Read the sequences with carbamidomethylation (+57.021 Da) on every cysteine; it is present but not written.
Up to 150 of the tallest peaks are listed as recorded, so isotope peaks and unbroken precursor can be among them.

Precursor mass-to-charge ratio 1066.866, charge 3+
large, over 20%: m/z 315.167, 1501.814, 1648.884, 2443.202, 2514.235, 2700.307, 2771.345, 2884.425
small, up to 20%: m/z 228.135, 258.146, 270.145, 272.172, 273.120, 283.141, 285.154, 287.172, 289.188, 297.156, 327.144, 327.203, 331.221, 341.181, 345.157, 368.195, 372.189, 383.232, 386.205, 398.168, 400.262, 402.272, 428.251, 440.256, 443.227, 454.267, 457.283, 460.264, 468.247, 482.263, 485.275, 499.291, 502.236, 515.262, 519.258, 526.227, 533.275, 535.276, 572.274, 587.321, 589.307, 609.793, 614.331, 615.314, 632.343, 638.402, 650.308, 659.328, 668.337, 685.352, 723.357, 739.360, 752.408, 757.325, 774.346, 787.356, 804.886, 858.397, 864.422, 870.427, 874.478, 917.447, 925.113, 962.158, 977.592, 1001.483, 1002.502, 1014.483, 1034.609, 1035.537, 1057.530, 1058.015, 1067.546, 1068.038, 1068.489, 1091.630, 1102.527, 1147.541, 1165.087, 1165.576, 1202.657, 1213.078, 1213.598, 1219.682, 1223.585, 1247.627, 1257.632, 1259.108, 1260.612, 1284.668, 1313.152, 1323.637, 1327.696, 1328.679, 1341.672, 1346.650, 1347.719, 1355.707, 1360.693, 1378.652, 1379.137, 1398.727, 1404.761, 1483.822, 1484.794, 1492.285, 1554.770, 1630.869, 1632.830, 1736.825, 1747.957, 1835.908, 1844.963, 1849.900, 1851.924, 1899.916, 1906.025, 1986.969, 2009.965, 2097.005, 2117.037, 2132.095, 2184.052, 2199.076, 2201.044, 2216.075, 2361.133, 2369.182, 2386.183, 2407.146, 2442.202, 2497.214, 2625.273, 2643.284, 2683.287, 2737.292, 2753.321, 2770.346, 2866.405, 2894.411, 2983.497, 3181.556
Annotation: 331.221 [y2 +RR]; 460.264 [y3 +E]; 589.307 [y4 +E]; 917.447 [y7 +VND]; 1147.541 [y9 +TE]; 609.793 [y10 2+ +A]; 659.328 [y11 2+ +V]; 723.357 [y12 2+ +Q]; 804.886 [y13 2+ +Y]; 1736.825 [y15 +GA]; 1849.900 [y16 +I]; 1986.969 [y17 +H]; 1058.015 [y18 2+ +Q]; 2216.075 [y19 +T]; 1165.087 [y20 2+ +I]; 2386.183 [y21 +G]; 2443.202 [y22 +G]; 2514.235 [y23 +A]; 1257.632 [y23 2+]; 2643.284 [y24 +E]; 2700.307 [y25 +G]; 2771.345 [y26 +A]; 2884.425 [y27 +I]; 2983.497 [y28 +V]; 315.167 [b3 +TNV]; 428.251 [b4 +I]; 499.291 [b5 +A]; 685.352 [b7 +GE]; 870.427 [b10 +AGG]; 572.274 [y4-NH3]; 2097.005 [y18-H2O]; 1213.598 [y22-NH3 2+]; 2497.214 [y23-NH3]; 2625.273 [y24-H2O]; 1313.152 [y24-H2O 2+]; 2683.287 [y25-NH3]; 2753.321 [y26-H2O]; 2866.405 [y27-H2O]; 297.156 [b3-H2O]; 482.263 [b5-NH3]; 739.360 [b8-NH3]; 287.172 [a3]; 228.135 [internal-QV]; 327.203 [internal-NVI]
Candidates, best first:
* TNVIAGEAGGITQHIGAYQVATEVNDEERR (0.99)
PTMs: none; Matched intensity: 60%; Bond coverage: 23 of 29; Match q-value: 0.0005; Order taken from the database: T1-N2, G16-A17, T22-E23, V24-D26

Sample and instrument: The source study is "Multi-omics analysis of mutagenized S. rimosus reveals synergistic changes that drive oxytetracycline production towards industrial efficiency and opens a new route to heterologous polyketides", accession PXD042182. Sample organism: Streptomyces rimosus subsp. rimosus. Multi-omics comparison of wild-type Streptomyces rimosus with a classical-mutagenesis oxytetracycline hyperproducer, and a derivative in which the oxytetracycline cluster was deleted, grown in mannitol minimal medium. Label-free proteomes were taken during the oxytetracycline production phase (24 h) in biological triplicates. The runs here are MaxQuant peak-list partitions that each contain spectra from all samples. Sample details: material: cells. Protease: trypsin. The peptides were measured on Q Exactive HF. Peaks come from MaxQuant's processed lists, in which most multiply charged fragments are given as 1+.